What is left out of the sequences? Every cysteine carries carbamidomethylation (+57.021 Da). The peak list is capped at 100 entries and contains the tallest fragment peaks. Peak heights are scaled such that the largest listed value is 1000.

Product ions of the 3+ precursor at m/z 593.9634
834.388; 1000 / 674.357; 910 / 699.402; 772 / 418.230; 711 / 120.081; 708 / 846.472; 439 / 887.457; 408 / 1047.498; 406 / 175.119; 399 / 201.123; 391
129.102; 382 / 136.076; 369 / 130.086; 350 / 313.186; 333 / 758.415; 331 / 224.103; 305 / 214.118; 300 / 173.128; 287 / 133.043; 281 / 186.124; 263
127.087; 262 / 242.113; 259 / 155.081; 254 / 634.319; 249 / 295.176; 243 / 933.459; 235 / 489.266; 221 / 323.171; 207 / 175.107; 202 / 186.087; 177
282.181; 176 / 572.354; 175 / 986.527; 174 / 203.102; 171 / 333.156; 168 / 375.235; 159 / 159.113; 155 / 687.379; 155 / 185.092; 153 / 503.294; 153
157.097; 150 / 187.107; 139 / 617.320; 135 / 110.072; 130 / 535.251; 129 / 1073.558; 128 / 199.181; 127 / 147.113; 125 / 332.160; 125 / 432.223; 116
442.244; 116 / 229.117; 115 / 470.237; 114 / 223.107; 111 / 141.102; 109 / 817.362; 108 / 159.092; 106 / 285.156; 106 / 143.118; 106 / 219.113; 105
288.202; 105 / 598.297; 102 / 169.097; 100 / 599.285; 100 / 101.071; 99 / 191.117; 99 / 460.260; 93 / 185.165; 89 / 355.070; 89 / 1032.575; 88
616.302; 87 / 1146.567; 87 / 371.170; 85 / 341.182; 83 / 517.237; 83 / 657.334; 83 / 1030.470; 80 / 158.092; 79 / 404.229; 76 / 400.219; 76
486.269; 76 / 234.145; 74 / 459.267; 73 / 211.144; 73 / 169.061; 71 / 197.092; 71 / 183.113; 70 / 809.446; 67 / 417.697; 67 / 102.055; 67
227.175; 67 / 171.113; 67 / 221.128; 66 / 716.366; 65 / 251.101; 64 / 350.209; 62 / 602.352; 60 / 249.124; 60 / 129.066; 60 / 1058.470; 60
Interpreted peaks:
175.119 → y1
288.202 → y2
375.235 → y3
503.294 → y4
674.357 → y6
834.388 → y7
417.697 → y7^2
933.459 → y8
1047.498 → y9
1146.567 → y10
203.102 → b2
535.251 → b5
634.319 → b6
158.092 → y1-17
486.269 → y4-17
657.334 → y6-17
817.362 → y7-17
1030.470 → y9-17
185.092 → b2-18
332.160 → b3-18
517.237 → b5-18
716.366 → b7-17
175.107 → a2
285.156 → int. ANV
313.186 → int. NVV
333.156 → int. FAN
432.223 → int. FANV
101.071 → imm(Q)
120.081 → imm(F)
133.043 → imm(C(cam))
Proposed peptides:
1. TTFANVVNVCGNQSIR - 0.99
PTMs: only the fixed ones | Calculated mass: 1778.8734 Da | Share of listed intensity explained: 37% | Bonds covered: 11 of 15 | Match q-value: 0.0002 | Protein: Eosinophil cationic protein (RNASE3, P12724) | Protein positions: 73-88 | Neutral mass: 1778.868 Da
Probable second peptide in the scan: GPSVFPLAPSSK (2+, m/z 593.82): y1 147.113, b2 155.081, y2 234.145, b3 242.113, b4 341.182, y4 418.230, y5 489.266, y6 602.352, y7 699.402, y8 846.472, y10 1032.575

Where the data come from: Species listed for the study: Mycobacterium tuberculosis and Homo sapiens. Sample details: extract: FASP tryptic digest. The protease here was trypsin. For these measurements the instrument was Q Exactive and fragmentation was done by HCD.